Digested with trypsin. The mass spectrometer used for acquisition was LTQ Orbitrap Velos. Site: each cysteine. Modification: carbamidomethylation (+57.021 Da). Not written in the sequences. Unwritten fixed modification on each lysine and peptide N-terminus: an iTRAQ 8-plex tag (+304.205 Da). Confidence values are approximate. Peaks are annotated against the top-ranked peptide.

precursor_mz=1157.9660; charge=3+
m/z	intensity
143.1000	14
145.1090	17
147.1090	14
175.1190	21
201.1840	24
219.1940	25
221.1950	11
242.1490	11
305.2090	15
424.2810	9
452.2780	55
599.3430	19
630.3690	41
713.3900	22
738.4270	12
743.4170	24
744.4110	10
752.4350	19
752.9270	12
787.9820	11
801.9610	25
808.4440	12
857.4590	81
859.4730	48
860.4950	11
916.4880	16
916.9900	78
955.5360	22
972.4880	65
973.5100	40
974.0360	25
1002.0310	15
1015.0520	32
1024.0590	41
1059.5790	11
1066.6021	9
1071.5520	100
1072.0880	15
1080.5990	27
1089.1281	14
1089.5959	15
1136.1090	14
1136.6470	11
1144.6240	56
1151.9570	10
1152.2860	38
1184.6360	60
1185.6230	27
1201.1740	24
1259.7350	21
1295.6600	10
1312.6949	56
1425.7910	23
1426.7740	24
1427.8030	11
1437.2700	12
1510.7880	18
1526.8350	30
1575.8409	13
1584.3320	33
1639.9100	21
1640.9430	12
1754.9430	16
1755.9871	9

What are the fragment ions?
- 175.1190: y1+
- 743.4170: y7+
- 857.4590: y8+
- 972.4880: y9+
- 1071.5520: y10+
- 1184.6360: y11+
- 1312.6949: y12+
- 1425.7910: y13+
- 1526.8350: y14+
- 1639.9100: y15+
- 1754.9430: y16+
- 1437.2700: y24++
- 1510.7880: y25++
- 452.2780: b1+
- 599.3430: b2+
- 713.3900: b3+
- 1259.7350: b6+
- 630.3690: b6++
- 752.4350: b8++
- 801.9610: b9++
- 859.4730: b10++
- 916.9900: b11++
- 1024.0590: b13++
- 1080.5990: b14++
- 1144.6240: b15++
- 1201.1740: b16++
- 1295.6600: y12-NH3+
- 1015.0520: b13-H2O++
- 1072.0880: b14-NH3++
- 1136.1090: b15-NH3++
- 424.2810: a1+
- 1151.9570: precursor-H2O+++
- 1152.2860: precursor-NH3+++
- 242.1490: int LQ

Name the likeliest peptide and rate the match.
FFNGGKPFVDDLTLQIVDNGANVQVR
Probability: 99%